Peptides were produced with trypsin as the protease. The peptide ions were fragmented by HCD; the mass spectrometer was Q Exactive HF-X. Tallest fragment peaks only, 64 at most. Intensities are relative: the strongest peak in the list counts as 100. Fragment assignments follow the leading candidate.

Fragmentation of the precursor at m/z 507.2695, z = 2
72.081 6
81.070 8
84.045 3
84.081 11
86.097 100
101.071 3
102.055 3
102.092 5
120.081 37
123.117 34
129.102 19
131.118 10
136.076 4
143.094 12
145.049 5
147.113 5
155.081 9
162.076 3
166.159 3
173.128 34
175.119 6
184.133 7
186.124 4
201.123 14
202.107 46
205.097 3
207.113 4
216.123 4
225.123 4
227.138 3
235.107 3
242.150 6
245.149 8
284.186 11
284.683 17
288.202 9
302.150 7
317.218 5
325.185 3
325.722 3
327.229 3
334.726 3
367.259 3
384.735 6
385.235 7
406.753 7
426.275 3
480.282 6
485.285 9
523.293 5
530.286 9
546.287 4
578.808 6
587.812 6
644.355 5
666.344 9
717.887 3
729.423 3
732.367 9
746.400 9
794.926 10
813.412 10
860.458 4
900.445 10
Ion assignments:
mz,ion
86.10,imm L/I
120.08,imm F
173.13,a2
129.10,y1-H2O
201.12,b2
84.08,imm K-NH3
900.45,y8
813.41,y7
666.34,y6
480.28,y4
317.22,y3
147.11,y1
136.08,imm Y
102.06,imm E
84.05,imm E-H2O
Plausible peptides:
1) ISFGEYGLK - high, 99%
PTMs: none | Error: +1.5 ppm | Cleavages seen: 6 of 8 | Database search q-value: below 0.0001 | Precursor neutral mass: 1012.524 Da | Order not fixed by the main ion series: G4-E5, G7-L8